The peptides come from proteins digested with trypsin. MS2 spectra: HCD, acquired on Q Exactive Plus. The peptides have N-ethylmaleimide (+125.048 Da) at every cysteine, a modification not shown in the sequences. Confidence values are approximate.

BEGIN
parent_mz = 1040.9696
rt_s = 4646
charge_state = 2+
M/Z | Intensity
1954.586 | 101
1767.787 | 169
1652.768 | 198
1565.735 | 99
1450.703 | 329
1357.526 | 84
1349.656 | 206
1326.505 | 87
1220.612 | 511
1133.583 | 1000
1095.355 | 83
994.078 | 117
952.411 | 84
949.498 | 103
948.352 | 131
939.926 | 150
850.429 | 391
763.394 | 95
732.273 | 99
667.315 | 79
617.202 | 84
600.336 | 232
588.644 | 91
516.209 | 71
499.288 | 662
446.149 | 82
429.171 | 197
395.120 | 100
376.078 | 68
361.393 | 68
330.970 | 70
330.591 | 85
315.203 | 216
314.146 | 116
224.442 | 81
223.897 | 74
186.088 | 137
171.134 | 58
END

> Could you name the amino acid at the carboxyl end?
Lysine, i.e. K.

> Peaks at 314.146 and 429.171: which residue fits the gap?
The spacing comes out at 115.025. That corresponds to aspartate (D), residue mass 115.027.

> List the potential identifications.
ANQDSDTESPSVSYTPSPAK [99%]

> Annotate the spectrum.
186.088 = b2; 314.146 = b3; 315.203 = y3; 429.171 = b4; 446.149 = int. QDSD; 499.288 = y5; 516.209 = b5; 600.336 = y6; 732.273 = b7; 763.394 = y7; 850.429 = y8; 939.926 = y18-17^2; 948.352 = b9; 949.498 = y9; 1133.583 = y11; 1220.612 = y12; 1349.656 = y13; 1450.703 = y14; 1565.735 = y15; 1652.768 = y16; 1767.787 = y17